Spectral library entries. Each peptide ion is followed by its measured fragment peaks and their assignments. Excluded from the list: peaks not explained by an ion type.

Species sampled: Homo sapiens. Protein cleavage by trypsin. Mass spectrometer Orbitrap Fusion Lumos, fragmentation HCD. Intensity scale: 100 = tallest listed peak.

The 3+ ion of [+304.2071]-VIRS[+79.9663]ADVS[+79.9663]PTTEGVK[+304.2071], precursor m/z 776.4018
305.214 = 33 <cleaved tag>
337.237 = 19 <b3 2+>
371.748 = 23 <b4-H3PO4 2+>
376.288 = 11 <a1>
404.283 = 26 <b1>
407.267 = 18 <b5-H3PO4 2+>
420.736 = 8 <b4 2+>
451.320 = 100 <y1>
464.780 = 52 <b6-H3PO4 2+>
513.769 = 47 <b6 2+>
517.367 = 13 <b2>
550.388 = 20 <y2>
597.813 = 25 <b8-H3PO4 2+>
598.315 = 31 <b8-H3PO4 2+ M+1>
607.409 = 62 <y3>
736.451 = 24 <y4>
837.499 = 26 <y5>
928.551 = 20 <b6-H3PO4>
938.547 = 11 <y6>
1035.600 = 26 <y7>
Posterior probability: 99%

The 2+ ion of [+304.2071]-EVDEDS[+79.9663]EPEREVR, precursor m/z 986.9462
175.119 = 20 <y1>
274.187 = 23 <y2>
305.214 = 10 <cleaved tag>
385.219 = 15 <y3-H2O>
403.230 = 14 <y3>
406.262 = 12 <a1>
434.257 = 39 <b1>
492.249 = 8 <y8-H3PO4 2+>
533.326 = 12 <b2>
542.304 = 10 <y4-NH3>
559.331 = 9 <y4>
614.284 = 7 <y10-H3PO4 2+>
648.352 = 38 <b3>
767.415 = 8 <y6-H2O>
768.399 = 20 <y6-NH3>
777.395 = 13 <b4>
785.426 = 30 <y6>
874.409 = 7 <b5-H2O>
892.422 = 28 <b5>
937.955 = 100 <prec-H3PO4 2+>
983.490 = 46 <y8-H3PO4>
1090.485 = 16 <b7-H3PO4>
1227.562 = 14 <y10-H3PO4>
Posterior probability: 99%